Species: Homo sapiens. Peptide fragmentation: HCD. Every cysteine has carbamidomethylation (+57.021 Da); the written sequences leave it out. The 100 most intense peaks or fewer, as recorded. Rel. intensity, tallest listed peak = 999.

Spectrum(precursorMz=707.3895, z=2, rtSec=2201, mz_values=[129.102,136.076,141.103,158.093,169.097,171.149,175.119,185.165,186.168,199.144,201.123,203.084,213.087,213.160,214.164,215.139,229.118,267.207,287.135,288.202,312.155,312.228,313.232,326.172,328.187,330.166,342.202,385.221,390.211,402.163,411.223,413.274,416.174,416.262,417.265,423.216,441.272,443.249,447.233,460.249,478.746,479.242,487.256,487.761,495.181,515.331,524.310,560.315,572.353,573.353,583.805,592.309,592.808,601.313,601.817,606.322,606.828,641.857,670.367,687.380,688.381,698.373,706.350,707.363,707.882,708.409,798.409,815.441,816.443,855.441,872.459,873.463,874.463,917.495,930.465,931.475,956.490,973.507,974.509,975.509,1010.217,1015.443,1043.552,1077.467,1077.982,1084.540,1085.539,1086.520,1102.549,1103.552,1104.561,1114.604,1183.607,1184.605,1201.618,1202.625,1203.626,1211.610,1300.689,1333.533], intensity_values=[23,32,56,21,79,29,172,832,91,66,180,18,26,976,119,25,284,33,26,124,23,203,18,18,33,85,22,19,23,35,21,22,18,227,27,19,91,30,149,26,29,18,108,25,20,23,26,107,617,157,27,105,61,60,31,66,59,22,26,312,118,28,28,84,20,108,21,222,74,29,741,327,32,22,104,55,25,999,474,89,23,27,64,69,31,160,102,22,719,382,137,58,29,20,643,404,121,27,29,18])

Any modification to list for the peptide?
Modifications to report: none.

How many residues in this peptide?
It contains 13 residues.

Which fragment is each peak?
y1 (175.119), y2 (288.202), y3 (416.262), y4 (515.331), y5 (572.353), y6 (687.380), y7 (815.441), y8 (872.459), y9 (973.507), y9^2 (487.256), y10 (1102.549), y11 (1201.618), y11^2 (601.313), y12 (1300.689), b2 (213.160), b3 (312.228), b4 (441.272), y1-NH3 (158.093), y7-NH3 (798.409), y8-NH3 (855.441), y9-NH3^2 (478.746), y10-H2O (1084.540), y11-H2O (1183.607), y11-H2O^2 (592.309), b5-H2O (524.310), a2 (185.165), a4 (413.274), internal-VV-CO (171.149), internal-VV (199.144), internal-VE-CO (201.123), internal-VE (229.118), internal-TGQ (287.135), internal-VET-H2O (312.155), internal-VVE (328.187), internal-VET (330.166), internal-TGQD (402.163), a2 13C (186.168), b2 13C (214.164), b3 13C (313.232), y3 13C (417.265), y9^2 13C (487.761), y5 13C (573.353), y11-H2O^2 13C (592.808), y11^2 13C (601.817), y6 13C (688.381), y7 13C (816.443), y8 13C (873.463), y8 13C2 (874.463), y9 13C (974.509), y9 13C2 (975.509), y10-H2O 13C (1085.539), y10 13C (1103.552), y10 13C2 (1104.561), y11-H2O 13C (1184.605), y11 13C (1202.625), y11 13C2 (1203.626)

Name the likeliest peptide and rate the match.
LVVETGQDGVQIR (99%)

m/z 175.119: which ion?
The ion y1 accounts for m/z 175.119: the last residue (R), charge 1+.

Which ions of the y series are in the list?
y1, y2, y3, y4, y5, y6, y7, y8, y9, y10, y11 and y12.

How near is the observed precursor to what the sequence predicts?
The deviation from the calculated m/z of 707.3884 is +1.5 ppm.

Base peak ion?
m/z 973.507 is labelled y9, which refers to the last 9 residues (TGQDGVQIR), charge 1+.